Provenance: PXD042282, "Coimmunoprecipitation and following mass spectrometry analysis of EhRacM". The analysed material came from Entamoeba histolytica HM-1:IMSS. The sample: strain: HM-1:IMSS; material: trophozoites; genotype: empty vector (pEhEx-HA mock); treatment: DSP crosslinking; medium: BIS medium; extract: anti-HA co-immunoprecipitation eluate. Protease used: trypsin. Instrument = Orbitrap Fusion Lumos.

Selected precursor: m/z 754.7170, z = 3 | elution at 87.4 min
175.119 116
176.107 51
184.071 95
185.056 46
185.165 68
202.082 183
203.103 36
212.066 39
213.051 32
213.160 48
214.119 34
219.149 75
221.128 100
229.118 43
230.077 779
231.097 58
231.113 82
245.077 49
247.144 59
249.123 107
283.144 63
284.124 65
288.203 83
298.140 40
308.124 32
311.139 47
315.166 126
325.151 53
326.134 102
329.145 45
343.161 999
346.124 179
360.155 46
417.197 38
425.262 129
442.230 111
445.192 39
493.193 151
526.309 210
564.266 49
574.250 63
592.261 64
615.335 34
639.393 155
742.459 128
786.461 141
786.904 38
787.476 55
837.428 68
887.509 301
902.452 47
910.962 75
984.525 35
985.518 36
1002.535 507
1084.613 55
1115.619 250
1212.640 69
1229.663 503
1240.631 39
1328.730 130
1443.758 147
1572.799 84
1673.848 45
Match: NDLVFTEDVNLDTFLTHLR
Reliability: 0.99
Modifications: none | Molecular formula: C101H156N26O33 | Calculated mass: 2261.1328 Da | Precursor error: -1.6 ppm | Explained intensity: 87% | Bonds covered: 17 of 18 | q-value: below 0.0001 | Species: Entamoeba histolytica | Order not shown by the fragments: N1-D2
Peaks accounted for: y1 175.119; LV-CO internal 185.165; a2 202.082; TE-CO internal 203.103; b2-H2O 212.066; b2-NH3 213.051; LV internal 213.160; VN internal 214.119; VF-CO internal 219.149; FT-CO internal 221.128; DL internal 229.118; b2 230.077; TE internal 231.097; FT-H2O internal 231.113; ED internal 245.077; VF internal 247.144; FT internal 249.123; y2 288.203; a3 315.166; b3-H2O 325.151; b3-NH3 326.134; DVN internal 329.145; b3 343.161; TED internal 346.124; y3 425.262; b4 442.230; TEDV internal 445.192; FTED internal 493.193; y4 526.309; y10 2+ 615.335; y5 639.393; y6 786.461; y13 2+ 786.904; y14 2+ 837.428; y7 887.509; y15-NH3 2+ 902.452; y15 2+ 910.962; y8-H2O 984.525; y8-NH3 985.518; y8 1002.535; y9 1115.619; y10-NH3 1212.640; y10 1229.663; y11 1328.730; y12 1443.758; y13 1572.799; y14 1673.848